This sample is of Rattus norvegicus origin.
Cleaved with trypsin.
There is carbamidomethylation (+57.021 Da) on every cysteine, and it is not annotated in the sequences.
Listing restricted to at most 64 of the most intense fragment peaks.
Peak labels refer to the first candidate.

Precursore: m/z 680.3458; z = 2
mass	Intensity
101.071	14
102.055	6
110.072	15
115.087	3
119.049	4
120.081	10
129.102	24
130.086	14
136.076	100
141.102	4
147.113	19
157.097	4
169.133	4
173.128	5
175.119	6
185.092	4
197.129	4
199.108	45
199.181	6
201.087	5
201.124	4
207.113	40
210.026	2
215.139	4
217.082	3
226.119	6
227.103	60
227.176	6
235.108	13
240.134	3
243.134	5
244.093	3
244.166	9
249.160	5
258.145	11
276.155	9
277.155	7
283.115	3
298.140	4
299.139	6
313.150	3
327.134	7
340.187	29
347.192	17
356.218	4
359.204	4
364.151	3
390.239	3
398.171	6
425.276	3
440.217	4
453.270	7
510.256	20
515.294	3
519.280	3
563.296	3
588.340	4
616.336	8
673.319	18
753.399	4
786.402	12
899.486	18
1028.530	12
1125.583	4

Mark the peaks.
147.11 is y1+, 276.16 is y2+, 347.19 is y3+, 510.26 is y4+, 673.32 is y5+, 786.40 is y6+, 899.49 is y7+, 1028.53 is y8+, 1125.58 is y9+, 563.30 is y9++, 235.11 is b2+, 129.10 is y1-H2O+, 130.09 is y1-NH3+, 258.15 is y2-H2O+, 207.11 is a2+, 199.11 is internal PE-CO, 199.18 is internal LL-CO, 201.09 is internal AE, 215.14 is internal EL-CO, 227.10 is internal PE, 227.18 is internal LL, 243.13 is internal EL, 249.16 is internal LY-CO, 277.16 is internal LY, 298.14 is internal APE, 299.14 is internal YY-CO, 327.13 is internal YY, 340.19 is internal PEL, 356.22 is internal ELL, 364.15 is internal YAE, 390.24 is internal LLY, 398.17 is internal YYA, 440.22 is internal LYY, 453.27 is internal PELL, 519.28 is internal ELLY, 616.34 is internal PELLY, 102.06 is immonium E, 136.08 is immonium Y

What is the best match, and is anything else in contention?
* YAPELLYYAEK (confidence 99%)

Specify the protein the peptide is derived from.
Albumin (Alb, P02770), residues 174 to 184.

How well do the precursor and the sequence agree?
The calculated value is m/z 680.3452, and the resulting error is +0.9 ppm.

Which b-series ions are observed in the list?
b2.